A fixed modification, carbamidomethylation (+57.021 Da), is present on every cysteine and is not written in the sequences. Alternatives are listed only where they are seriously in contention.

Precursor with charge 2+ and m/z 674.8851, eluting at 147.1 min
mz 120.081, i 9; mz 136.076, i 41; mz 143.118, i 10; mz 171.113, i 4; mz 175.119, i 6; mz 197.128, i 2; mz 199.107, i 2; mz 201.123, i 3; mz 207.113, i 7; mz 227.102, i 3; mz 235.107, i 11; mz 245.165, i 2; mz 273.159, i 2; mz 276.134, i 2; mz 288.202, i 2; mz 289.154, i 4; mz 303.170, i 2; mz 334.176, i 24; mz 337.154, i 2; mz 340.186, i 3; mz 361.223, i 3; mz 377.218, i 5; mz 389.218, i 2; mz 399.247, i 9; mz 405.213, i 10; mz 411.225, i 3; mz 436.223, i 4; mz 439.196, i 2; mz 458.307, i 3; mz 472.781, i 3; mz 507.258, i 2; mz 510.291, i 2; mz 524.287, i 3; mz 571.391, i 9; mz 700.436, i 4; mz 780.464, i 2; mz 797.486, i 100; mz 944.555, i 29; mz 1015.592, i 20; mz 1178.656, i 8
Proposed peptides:
* GIYAFPELAVLR [confident, 99%]
Mass error: +0.4 ppm; Matched intensity: 90%; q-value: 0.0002
Ions assigned:
mz 120.081, i 9, assignment immonium F; mz 136.076, i 41, assignment immonium Y; mz 143.118, i 10, assignment a2; mz 171.113, i 4, assignment b2; mz 175.119, i 6, assignment y1; mz 197.128, i 2, assignment ?; mz 199.107, i 2, assignment internal-PE-CO; mz 201.123, i 3, assignment ?; mz 207.113, i 7, assignment internal-YA-CO; mz 227.102, i 3, assignment internal-PE; mz 235.107, i 11, assignment internal-YA; mz 245.165, i 2, assignment ?; mz 273.159, i 2, assignment ?; mz 276.134, i 2, assignment ?; mz 288.202, i 2, assignment y2; mz 289.154, i 4, assignment ?; mz 303.170, i 2, assignment ?; mz 334.176, i 24, assignment b3; mz 337.154, i 2, assignment ?; mz 340.186, i 3, assignment internal-PEL; mz 361.223, i 3, assignment ?; mz 377.218, i 5, assignment a4; mz 389.218, i 2, assignment ?; mz 399.247, i 9, assignment y7^2; mz 405.213, i 10, assignment b4; mz 411.225, i 3, assignment internal-PELA; mz 436.223, i 4, assignment ?; mz 439.196, i 2, assignment ?; mz 458.307, i 3, assignment y4; mz 472.781, i 3, assignment y8^2; mz 507.258, i 2, assignment ?; mz 510.291, i 2, assignment internal-PELAV; mz 524.287, i 3, assignment ?; mz 571.391, i 9, assignment y5; mz 700.436, i 4, assignment y6; mz 780.464, i 2, assignment y7-NH3; mz 797.486, i 100, assignment y7; mz 944.555, i 29, assignment y8; mz 1015.592, i 20, assignment y9; mz 1178.656, i 8, assignment y10

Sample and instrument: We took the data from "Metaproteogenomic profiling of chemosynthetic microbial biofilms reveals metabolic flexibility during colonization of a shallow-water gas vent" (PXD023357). Sample conditions: organism: microbial mat metagenome (Epsilon- and Gammaproteobacteria); material: filamentous microbial biofilm; setting: shallow-water marine gas vent, about 3 m depth; extract: total protein, Laemmli buffer and urea, in-gel trypsin digest; method: label-free nanoLC-MS/MS, C18, Q Exactive HF, data-dependent acquisition. The proteins underwent trypsin digestion.